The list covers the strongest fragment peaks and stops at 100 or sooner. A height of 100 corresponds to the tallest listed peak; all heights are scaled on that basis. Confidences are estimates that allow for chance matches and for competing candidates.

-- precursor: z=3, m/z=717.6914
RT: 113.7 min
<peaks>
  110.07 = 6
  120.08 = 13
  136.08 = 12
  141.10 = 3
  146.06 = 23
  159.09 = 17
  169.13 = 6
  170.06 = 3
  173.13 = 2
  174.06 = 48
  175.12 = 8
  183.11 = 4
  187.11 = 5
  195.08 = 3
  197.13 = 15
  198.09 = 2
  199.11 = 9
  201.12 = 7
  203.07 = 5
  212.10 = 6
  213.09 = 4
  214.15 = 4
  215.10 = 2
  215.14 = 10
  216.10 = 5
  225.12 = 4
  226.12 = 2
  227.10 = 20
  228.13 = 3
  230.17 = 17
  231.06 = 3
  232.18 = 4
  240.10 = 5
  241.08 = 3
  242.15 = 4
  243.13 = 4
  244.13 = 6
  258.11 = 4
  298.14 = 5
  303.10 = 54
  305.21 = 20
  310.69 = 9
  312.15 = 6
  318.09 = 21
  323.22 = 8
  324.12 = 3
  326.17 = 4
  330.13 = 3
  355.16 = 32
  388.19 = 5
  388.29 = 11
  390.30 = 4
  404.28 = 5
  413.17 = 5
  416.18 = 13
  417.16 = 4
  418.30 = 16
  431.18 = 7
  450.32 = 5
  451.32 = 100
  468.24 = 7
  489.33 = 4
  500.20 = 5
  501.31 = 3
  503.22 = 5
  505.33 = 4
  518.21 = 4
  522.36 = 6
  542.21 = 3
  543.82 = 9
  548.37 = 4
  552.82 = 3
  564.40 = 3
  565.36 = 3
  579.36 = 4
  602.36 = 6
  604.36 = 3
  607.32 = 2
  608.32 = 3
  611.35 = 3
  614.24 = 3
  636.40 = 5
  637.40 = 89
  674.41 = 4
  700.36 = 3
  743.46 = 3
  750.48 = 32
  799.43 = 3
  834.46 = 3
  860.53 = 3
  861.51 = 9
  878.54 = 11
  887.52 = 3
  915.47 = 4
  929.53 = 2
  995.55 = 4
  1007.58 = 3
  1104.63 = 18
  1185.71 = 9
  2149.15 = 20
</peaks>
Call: (+42.01)-MEISDDVTNPEQLWK(+304.21)
Chance of being right: 0.99
Cleavages seen: 10 of 14 | Source protein: STEAP1 protein (Steap1, Q9CWR7) | Precursor neutral mass: 2150.052 Da
Explained peaks:
451.32  y1
637.40  y2
303.10  b2
174.06  b1
750.48  y3
355.16  PEQ internal
146.06  a1
318.09  SDD internal
227.10  PE internal
305.21  whole tag
1104.63  y6
159.09  imm(W)
416.18  b3
878.54  y4
215.14  EI-28 internal
199.11  PE-28 internal
861.51  y4-17
310.69  y2-17(2+)
468.24  PEQL internal
431.18  ISDD internal
201.12  IS internal
212.10  NP internal
503.22  b4
187.11  DV-28 internal
240.10  EQ-18 internal
203.07  SD internal
388.19  a3
216.10  TN internal
225.12  EI-18 internal
258.11  EQ internal
417.16  SDDV internal
214.15  QL-28 internal
183.11  IS-18 internal
243.13  EI internal
242.15  QL internal
552.82  y6(2+)
1007.58  y5
330.13  DDV internal
231.06  DD internal
860.53  y4-18
215.10  DV internal
198.09  TN-18 internal
173.13  IS-28 internal

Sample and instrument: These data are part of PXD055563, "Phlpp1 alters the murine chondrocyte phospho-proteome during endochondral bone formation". The biological material was derived from Mus musculus. The sample: material: chondrocytes; extract: total protein (unenriched); fraction: 03. The peptides result from digestion with trypsin. Spectrometer: Orbitrap Fusion Lumos.